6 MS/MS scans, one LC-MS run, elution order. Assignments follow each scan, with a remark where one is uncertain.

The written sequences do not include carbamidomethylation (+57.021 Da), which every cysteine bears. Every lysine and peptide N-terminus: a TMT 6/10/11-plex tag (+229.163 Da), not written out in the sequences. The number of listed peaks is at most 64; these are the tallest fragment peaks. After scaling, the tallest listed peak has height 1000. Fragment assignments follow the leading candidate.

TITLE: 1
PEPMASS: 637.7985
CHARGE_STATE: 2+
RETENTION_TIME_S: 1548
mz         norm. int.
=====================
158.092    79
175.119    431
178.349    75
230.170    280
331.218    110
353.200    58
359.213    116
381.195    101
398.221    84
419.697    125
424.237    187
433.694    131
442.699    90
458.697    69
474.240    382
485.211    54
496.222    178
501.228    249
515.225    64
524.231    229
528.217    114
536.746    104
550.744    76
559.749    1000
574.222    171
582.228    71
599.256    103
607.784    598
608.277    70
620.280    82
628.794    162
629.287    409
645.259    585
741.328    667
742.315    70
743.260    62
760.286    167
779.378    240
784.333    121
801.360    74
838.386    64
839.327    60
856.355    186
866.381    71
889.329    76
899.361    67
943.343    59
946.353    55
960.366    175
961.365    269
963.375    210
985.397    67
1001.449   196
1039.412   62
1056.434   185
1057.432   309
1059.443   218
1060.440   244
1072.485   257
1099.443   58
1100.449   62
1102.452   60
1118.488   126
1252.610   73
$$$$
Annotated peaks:
ion	m/z
y1	175.12
y7	779.38
b1	381.20
b2	496.22
b6	866.38
y1-17	158.09
b4-18	620.28
a1	353.20
a6	838.39
parent-18(2+)	628.79
parent-17(2+)	629.29
intact tag	230.17
Peptide: EDAANNYAR, carrying a sodium ion in place of a proton (+21.982 Da) at an undetermined site (confidence 55%); anything else (confidence 45%)

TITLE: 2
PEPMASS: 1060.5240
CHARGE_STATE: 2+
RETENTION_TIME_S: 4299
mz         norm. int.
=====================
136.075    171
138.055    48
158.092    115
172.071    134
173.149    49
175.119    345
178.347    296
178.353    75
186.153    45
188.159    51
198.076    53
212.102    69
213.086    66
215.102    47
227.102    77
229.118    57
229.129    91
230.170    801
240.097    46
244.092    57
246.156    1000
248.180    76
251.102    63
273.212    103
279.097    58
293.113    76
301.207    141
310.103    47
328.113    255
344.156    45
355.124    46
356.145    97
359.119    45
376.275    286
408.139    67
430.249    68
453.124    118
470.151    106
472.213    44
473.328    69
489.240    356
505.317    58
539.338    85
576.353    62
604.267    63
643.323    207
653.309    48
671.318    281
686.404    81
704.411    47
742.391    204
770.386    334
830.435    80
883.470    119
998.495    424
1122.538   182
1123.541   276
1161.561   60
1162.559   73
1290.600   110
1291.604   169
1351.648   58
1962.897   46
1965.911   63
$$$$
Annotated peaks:
ion	m/z
y1	175.12
y2	246.16
y4	489.24
y5	604.27
y7	830.44
y9	1122.54
b1	301.21
b2	430.25
b5	671.32
b6	770.39
b7	883.47
b8	998.50
b9	1161.56
b10	1290.60
y1-17	158.09
y2-17	229.13
y3-17	344.16
y4-17	472.21
b5-18	653.31
a1	273.21
a5	643.32
a6	742.39
internal-ID	229.12
internal-DQ	244.09
internal-DY-28	251.10
internal-DY	279.10
internal-YE	293.11
internal-DQD	359.12
internal-DYE	408.14
imm. Y	136.08
intact tag	230.17
b9 13C	1162.56
b10 13C	1291.60
Peptide: AED[-18.0106]GSVIDYELIDQDAR (confidence 75%); AEDGS[-18.0106]VIDYELIDQDAR (confidence 15%)

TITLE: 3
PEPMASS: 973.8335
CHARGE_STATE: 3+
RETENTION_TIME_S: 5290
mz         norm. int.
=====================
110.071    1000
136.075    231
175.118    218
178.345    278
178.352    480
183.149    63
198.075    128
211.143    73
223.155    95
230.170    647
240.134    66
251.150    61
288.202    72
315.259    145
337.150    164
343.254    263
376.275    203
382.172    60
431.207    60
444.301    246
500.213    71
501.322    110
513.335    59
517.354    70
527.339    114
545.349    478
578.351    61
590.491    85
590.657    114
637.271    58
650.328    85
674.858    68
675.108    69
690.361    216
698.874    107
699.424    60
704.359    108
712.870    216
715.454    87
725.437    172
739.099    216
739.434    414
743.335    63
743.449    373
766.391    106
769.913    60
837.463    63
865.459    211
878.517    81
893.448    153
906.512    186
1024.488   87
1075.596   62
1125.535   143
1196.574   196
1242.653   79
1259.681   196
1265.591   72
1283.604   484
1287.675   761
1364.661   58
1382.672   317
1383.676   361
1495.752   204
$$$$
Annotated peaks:
ion	m/z
y1	175.12
y2	288.20
y5	650.33
y8	893.45
y9	1024.49
y10	1125.54
y11	1196.57
y12	1283.60
y13	1382.67
y14	1495.75
b1	343.25
b2	444.30
b3	545.35
b5	743.45
b6	906.51
b10	1287.68
b11(2+)	712.87
y3-17	431.21
y12-18	1265.59
y13-18	1364.66
b3-18	527.34
b5-18	725.44
b11-17(2+)	704.36
a1	315.26
a3	517.35
a5	715.45
a6	878.52
a10	1259.68
internal-HL-28	223.16
internal-HL	251.15
internal-GD[-18.0106]LN	382.17
imm. H	110.07
imm. Y	136.08
intact tag	230.17
y13 13C	1383.68
Peptide: LTTPTYGD[-18.0106]LNHLVSATMSGVTTCLR (confidence 85%); anything else (confidence 15%)
Theoretical neutral mass: 2918.4833 Da | Explained intensity: 68% | Residues whose order the peaks leave open: P4-T5, G7-N10, S18-V20, T21-C23

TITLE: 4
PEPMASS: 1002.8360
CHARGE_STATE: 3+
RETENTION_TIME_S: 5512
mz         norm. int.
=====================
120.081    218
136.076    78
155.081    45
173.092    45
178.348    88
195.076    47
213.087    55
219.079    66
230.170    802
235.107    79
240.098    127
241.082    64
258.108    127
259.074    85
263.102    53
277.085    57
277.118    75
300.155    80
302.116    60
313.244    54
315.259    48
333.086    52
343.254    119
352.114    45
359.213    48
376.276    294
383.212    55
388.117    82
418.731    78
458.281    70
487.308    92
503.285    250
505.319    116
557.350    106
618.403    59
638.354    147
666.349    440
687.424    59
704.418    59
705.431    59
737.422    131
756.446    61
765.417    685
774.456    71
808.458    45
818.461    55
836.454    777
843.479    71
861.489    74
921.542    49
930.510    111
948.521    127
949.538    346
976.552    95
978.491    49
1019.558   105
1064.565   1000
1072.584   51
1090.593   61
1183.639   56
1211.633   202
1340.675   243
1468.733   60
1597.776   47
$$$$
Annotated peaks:
ion	m/z
y1	376.28
y2	505.32
y3	618.40
y4	705.43
y5	774.46
y6	861.49
y7	948.52
y8	1019.56
y9	1090.59
b1	343.25
b2	503.29
b3	666.35
b4	765.42
b5	836.45
b6	949.54
b7	1064.57
b8	1211.63
b9	1340.68
b10	1468.73
b11	1597.78
y2-18	487.31
y4-18	687.42
y5-18	756.45
y6-18	843.48
y7-18	930.51
y9-18	1072.58
a1	315.26
a3	638.35
a4	737.42
a5	808.46
a6	921.54
a8	1183.64
internal-AT-18	155.08
internal-AT	173.09
internal-M[+15.9949]A	219.08
internal-DF-28	235.11
internal-EQ-18	240.10
internal-EQ	258.11
internal-EM[+15.9949]-18	259.07
internal-DF	263.10
internal-EM[+15.9949]	277.09
internal-FE	277.12
internal-ALD	300.16
imm. F	120.08
imm. Y	136.08
intact tag	230.17
Peptide: LCYVALDFEQEM[+15.9949]ATAASSS[-18.0106]SLEK (confidence 55%); LCYVALDFEQEM[+15.9949]ATAASSSS[-18.0106]LEK (confidence 30%); anything else (confidence 15%)

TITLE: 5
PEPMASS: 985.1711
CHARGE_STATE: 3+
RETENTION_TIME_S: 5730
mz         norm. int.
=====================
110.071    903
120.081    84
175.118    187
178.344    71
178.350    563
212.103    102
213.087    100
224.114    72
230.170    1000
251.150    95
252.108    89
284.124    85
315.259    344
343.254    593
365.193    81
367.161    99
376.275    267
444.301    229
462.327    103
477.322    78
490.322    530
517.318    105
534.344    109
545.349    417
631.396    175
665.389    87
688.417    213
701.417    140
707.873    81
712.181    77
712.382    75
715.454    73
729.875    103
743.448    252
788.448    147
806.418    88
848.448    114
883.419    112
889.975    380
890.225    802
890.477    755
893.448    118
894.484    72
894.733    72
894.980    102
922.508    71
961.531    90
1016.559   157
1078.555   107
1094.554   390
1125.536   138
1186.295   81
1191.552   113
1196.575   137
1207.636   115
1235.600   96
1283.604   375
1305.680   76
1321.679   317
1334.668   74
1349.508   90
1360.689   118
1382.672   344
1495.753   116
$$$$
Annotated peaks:
ion	m/z
y1	175.12
y7	806.42
y8	893.45
y10	1125.54
y11	1196.58
y12	1283.60
y13	1382.67
y14	1495.75
b1	343.25
b2	444.30
b3	545.35
b6	922.51
b8	1094.55
b9	1207.64
b10	1321.68
b11(2+)	729.88
a1	315.26
internal-LNH	365.19
imm. H	110.07
intact tag	230.17
Peptide: LTTP[+15.9949]TYGDLNHLVSATMSGVTTCLR (confidence 30%); anything else (confidence 70%)

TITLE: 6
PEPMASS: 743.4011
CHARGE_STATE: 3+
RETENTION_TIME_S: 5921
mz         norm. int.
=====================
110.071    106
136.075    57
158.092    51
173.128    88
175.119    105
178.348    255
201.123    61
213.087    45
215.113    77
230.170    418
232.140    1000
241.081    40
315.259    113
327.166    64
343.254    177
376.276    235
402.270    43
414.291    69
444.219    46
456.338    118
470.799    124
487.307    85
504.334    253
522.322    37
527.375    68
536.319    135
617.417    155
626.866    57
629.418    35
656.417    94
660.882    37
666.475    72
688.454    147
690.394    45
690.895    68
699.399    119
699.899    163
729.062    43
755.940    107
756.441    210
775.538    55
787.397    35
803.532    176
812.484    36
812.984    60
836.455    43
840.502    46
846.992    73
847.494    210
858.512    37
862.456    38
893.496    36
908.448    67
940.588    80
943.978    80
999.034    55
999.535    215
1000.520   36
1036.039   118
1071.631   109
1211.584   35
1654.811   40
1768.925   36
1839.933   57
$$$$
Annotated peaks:
ion	m/z
y1	175.12
y2	232.14
y4	444.22
y8	908.45
b1	343.25
b2	414.29
b3	527.38
b4	656.42
b6	858.51
y1-17	158.09
y2-17	215.11
b6-18	840.50
a1	315.26
imm. Y	136.08
intact tag	230.17
Peptide: LALETTVLVESYTLPDGR plus a sodium ion in place of a proton (+21.982 Da), site not determined (confidence 90%)

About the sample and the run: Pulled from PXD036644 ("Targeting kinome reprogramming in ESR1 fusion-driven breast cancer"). Species in the dataset: Homo sapiens and Mus musculus. Recorded for this sample: material: patient-derived xenograft tumor; clinical group: ER-positive breast cancer; fraction: 05. Proteins were cut into peptides with trypsin. Instrument and fragmentation method: LTQ Orbitrap, HCD.